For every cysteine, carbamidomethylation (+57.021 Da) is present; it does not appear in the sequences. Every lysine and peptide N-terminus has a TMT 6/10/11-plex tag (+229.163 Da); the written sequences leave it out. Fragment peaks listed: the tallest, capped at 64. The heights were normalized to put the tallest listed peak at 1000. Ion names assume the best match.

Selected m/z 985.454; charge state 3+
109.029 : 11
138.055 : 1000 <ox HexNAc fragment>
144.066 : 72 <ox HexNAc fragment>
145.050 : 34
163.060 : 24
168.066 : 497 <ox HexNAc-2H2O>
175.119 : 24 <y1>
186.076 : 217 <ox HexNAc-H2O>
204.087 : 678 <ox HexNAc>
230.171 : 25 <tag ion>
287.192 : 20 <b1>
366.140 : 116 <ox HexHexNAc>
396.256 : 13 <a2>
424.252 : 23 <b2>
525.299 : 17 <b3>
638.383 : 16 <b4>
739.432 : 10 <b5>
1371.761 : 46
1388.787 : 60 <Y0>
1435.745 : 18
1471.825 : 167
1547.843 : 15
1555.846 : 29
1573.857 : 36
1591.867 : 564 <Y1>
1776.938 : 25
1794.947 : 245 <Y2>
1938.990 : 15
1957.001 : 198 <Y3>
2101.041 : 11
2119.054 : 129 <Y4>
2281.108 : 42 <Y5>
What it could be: {"GHTLTLNFTR carrying about 1566 Da of N-glycan of unsettled composition": "very likely, 90%"}
Measured neutral mass: 2953.340 Da

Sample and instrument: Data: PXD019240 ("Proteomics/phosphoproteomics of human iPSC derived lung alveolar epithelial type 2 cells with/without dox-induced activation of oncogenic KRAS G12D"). Sample: Homo sapiens. Sample conditions: strain: iPSC line with NKX2-1 GFP and SFTPC tdTomato reporters; material: iPSC-derived alveolar epithelial type 2 cells; genotype: doxycycline-inducible KRAS G12D in AAVS1; extract: whole proteome; tmt mix: doxycycline vs vehicle. Digestion enzyme: trypsin. Analysis was carried out on Q Exactive HF-X. Multiply charged fragments may be listed at their singly charged m/z, since the data were charge-deconvoluted.